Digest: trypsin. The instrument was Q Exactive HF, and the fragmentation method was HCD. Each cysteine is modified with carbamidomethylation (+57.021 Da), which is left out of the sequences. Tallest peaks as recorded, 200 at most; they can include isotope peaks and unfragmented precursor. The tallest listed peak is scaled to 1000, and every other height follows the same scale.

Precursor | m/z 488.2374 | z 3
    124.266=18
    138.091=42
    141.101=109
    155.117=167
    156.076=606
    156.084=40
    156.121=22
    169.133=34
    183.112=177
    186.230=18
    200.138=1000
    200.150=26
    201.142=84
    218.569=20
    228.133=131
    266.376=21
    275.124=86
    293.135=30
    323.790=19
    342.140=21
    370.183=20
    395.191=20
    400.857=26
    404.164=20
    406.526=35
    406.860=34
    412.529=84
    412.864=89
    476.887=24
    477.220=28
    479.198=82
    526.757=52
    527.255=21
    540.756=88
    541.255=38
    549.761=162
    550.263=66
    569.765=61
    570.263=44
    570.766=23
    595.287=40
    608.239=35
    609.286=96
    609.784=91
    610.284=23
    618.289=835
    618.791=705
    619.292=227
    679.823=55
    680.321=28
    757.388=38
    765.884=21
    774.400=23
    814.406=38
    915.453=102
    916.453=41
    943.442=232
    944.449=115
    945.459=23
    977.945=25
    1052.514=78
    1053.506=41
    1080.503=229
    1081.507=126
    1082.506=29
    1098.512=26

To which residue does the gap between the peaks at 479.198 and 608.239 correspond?
The gap equals 129.041 and corresponds to glutamate (E), which has a residue mass of 129.043.

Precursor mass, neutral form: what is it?
1461.690 Da; that is (m/z − 1.00728) times 3.

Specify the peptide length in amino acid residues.
13 residues long.

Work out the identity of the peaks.
156.08 [y1 +H]; 293.14 [y2 +H]; 479.20 [y4 +GE]; 608.24 [y5 +E]; 569.77 [y10^2]; 618.29 [y11^2 +P]; 412.53 [y11^3]; 228.13 [b2 +NL]; 275.12 [y2-H2O]; 404.16 [y3-H2O]; 609.29 [y11-H2O^2]; 200.14 [a2]; 201.14 [a2 isotope]; 412.86 [y11^3 isotope]; 570.26 [y10^2 isotope]; 570.77 [y10^2 2nd isotope]; 609.78 [y11-H2O^2 isotope]; 610.28 [y11-H2O^2 2nd isotope]; 618.79 [y11^2 isotope]; 619.29 [y11^2 2nd isotope]

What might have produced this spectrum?
#1 NLPVRSSTEGEHH: 0.99